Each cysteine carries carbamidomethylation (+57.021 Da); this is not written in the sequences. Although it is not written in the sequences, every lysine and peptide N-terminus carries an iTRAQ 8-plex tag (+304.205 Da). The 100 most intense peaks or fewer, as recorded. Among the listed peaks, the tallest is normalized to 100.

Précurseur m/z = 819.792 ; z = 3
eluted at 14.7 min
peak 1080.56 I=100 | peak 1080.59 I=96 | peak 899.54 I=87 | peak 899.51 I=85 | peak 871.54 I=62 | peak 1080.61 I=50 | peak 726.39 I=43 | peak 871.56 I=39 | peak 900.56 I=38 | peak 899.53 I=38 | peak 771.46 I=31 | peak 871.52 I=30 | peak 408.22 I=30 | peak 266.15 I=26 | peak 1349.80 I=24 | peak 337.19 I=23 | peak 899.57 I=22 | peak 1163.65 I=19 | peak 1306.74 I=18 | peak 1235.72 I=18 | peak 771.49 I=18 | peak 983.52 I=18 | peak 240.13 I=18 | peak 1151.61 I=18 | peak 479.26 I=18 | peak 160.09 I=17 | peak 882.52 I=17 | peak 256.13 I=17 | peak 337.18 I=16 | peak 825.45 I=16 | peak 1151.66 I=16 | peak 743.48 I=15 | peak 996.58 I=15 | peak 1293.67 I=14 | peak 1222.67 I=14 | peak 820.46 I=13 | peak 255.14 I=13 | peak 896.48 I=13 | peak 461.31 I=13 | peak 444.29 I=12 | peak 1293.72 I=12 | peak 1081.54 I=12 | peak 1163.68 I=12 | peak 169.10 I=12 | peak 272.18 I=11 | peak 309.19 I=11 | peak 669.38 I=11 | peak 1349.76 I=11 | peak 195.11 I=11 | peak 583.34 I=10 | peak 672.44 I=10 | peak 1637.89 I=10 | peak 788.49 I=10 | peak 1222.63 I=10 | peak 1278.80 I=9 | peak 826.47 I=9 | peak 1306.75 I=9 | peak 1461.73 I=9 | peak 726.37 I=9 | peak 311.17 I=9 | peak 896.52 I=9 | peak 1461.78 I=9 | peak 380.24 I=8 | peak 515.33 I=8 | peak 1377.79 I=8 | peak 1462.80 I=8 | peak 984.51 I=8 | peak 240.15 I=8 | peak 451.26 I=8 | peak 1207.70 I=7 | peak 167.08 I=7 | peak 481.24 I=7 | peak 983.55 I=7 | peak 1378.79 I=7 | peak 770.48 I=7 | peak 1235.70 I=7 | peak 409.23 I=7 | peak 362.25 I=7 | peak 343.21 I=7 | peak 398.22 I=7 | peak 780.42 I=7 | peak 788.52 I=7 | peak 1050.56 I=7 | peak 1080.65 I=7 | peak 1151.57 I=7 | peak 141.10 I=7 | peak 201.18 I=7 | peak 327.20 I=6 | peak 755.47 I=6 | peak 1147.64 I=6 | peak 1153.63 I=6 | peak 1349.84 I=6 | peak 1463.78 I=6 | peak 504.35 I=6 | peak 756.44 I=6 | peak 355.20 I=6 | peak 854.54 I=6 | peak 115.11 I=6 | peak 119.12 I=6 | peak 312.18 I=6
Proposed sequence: RAPAAQPPAAAAPSAVGSPAAAPR
Conf.: 99%
Mods: only the fixed ones | Theoretical neutral mass: 2456.3555 Da | Explained intensity: 44% | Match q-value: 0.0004 | Measured neutral mass: 2456.354 Da | Residues whose order the peaks leave open: A2-A5, P8-A9, S18-A21, A22-R24
What each peak is: 115.11 reporter ion, 119.12 reporter ion, 240.13 APA internal, 255.14 y2-NH3, 256.13 APS internal, 266.15 PPA internal, 311.17 APAA internal, 343.21 y3, 355.20 PSAV internal, 408.22 PPAAA internal, 409.23 PPAAA internal 13C, 461.31 b1, 479.26 PPAAAA internal, 504.35 a2, 515.33 b2-NH3, 669.38 y7, 726.39 y8, 743.48 a5, 771.46 b5, 825.45 y9, 871.54 a6, 882.52 b6-NH3, 896.48 y10, 899.54 b6, 983.52 y11, 996.58 b7, 1080.59 y12, 1147.64 b9-NH3, 1151.61 y13, 1222.67 y14, 1235.72 b10, 1293.67 y15, 1306.75 b11, 1349.80 a12, 1377.79 b12, 1378.79 b12 13C, 1461.78 y17

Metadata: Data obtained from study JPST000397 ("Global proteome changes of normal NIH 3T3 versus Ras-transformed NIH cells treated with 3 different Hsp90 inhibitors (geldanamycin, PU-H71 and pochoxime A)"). Material from Mus musculus was analysed. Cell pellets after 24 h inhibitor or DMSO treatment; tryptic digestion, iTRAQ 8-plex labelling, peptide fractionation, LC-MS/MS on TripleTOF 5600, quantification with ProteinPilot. Conditions of this sample: material: cultured fibroblast cells; time: 24 h treatment; medium: DMEM with 10% fetal bovine serum; mixed in run: normal NIH-3T3 and Ras-transformed NIH-3T3 cells treated with vehicle (DMSO), geldanamycin, PU-H71 or pochoxime A. The proteins underwent trypsin digestion. Measurements were performed with TripleTOF 5600 as the instrument.